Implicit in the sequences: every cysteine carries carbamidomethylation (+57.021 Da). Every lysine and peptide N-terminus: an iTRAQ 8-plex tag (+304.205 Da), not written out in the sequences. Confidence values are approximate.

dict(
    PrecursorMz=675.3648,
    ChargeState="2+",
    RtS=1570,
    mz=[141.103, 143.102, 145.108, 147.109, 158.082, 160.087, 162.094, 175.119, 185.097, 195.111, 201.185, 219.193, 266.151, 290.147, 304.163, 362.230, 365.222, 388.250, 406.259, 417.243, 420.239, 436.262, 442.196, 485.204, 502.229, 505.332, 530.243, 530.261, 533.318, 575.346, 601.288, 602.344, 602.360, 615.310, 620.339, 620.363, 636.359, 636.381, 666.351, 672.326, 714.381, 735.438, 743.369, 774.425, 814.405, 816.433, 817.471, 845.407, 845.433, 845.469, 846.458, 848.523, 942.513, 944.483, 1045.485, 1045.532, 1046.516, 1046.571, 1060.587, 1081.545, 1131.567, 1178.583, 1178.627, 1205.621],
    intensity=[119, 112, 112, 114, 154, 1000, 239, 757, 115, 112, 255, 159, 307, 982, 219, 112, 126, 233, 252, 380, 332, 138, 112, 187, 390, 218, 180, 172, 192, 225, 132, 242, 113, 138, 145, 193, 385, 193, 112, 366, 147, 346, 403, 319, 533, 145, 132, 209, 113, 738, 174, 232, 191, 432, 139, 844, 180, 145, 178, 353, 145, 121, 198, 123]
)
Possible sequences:
* TVMVIPDDR (confidence 90%)
Modifications: only the fixed ones
Chemical formula: C51[13C]7H100N15[15N]O18S
Theoretical neutral mass: 1348.7327 Da
Cleavages seen: 7 of 8
Source protein: BRCA2 and CDKN1A-interacting protein (Bccip, Q9CWI3)
Position in protein: 294-302
Organism: Mus musculus
Observed mass: 1348.715 Da
Residues whose order the peaks leave open: P6-D7
Interpreted peaks:
m/z 175.119: y1
m/z 290.147: y2
m/z 502.229: y4
m/z 615.310: y5
m/z 714.381: y6
m/z 845.407: y7
m/z 944.483: y8
m/z 406.259: b1
m/z 505.332: b2
m/z 636.359: b3
m/z 735.438: b4
m/z 848.523: b5
m/z 1060.587: b7
m/z 485.204: y4-17

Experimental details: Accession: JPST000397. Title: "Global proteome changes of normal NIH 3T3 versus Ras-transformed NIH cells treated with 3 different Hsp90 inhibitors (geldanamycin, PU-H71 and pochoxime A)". Origin (species): Mus musculus. Recorded for this sample: material: cultured fibroblast cells; time: 24 h treatment; medium: DMEM with 10% fetal bovine serum; mixed in run: normal NIH-3T3 and Ras-transformed NIH-3T3 cells treated with vehicle (DMSO), geldanamycin, PU-H71 or pochoxime A. The digestion used trypsin. The experiment used TripleTOF 5600 as its mass spectrometer.